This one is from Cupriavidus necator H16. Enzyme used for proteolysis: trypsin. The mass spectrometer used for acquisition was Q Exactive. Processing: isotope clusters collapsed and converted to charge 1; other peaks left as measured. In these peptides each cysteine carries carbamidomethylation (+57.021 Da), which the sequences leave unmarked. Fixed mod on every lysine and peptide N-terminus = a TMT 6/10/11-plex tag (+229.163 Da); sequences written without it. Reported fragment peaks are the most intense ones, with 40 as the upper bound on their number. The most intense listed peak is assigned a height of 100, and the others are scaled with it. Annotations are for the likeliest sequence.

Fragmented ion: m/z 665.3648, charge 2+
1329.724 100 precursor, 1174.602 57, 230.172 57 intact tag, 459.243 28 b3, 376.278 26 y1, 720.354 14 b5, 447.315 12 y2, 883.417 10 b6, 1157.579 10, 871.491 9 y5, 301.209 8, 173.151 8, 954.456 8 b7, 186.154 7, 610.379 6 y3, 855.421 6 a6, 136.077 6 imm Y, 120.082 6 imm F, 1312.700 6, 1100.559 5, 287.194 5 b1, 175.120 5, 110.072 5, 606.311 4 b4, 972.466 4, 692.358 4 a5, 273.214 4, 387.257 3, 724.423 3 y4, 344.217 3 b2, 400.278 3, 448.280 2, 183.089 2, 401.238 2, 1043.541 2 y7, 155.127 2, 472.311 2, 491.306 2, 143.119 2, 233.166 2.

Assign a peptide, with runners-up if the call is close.
GGDFNYAK (99%)